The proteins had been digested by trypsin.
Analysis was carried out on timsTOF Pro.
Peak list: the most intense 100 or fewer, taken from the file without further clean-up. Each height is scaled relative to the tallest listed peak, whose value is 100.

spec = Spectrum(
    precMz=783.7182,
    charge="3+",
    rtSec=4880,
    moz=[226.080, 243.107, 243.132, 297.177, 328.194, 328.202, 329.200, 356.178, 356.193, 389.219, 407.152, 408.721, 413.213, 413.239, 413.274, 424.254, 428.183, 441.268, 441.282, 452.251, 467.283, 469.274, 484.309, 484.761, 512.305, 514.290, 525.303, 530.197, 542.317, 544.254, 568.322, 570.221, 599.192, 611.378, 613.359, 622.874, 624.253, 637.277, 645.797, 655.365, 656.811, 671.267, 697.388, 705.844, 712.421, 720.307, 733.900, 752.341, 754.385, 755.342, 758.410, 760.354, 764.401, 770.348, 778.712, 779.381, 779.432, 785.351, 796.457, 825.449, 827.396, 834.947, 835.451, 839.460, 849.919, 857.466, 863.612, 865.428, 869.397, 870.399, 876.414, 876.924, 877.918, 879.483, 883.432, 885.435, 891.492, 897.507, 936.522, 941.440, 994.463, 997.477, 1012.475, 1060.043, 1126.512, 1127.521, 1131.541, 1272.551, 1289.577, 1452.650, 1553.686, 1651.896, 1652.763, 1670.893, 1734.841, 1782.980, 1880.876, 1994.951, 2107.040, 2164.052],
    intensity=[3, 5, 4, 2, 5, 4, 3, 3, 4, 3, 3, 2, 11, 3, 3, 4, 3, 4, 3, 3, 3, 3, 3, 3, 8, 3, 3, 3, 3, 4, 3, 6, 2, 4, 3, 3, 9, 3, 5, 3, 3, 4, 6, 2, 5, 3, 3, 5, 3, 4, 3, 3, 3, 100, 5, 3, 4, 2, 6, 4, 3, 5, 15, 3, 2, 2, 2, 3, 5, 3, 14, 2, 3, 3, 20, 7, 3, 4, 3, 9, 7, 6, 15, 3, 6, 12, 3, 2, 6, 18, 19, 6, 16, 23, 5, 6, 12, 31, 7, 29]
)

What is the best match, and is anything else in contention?
GQGILEVVTYYNELPEMHEK
Confidence: very strong
Could also be: -

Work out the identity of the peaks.
413.21 y(3), 544.25 y(4), 770.35 y(6), 883.43 y(7), 1012.48 y(8), 1126.51 y(9), 1289.58 y(10), 1452.65 y(11), 1553.69 y(12), 1652.76 y(13), 876.41 y(14)++, 1880.88 y(15), 997.48 y(16)++, 2107.04 y(17), 2164.05 y(18), 243.11 b(3), 356.19 b(4), 469.27 b(5), 697.39 b(7), 796.46 b(8), 897.51 b(9), 752.34 y(6)-H2O, 865.43 y(7)-H2O, 994.46 y(8)-H2O, 1272.55 y(10)-NH3, 226.08 b(3)-NH3, 452.25 b(5)-NH3, 779.43 b(8)-NH3, 879.48 b(9)-H2O, 441.28 a(5), 243.13 internal LE, 407.15 internal YNE, 413.24 internal GILE, 428.18 internal TYY, 441.27 internal LEVV, 570.22 internal YYNE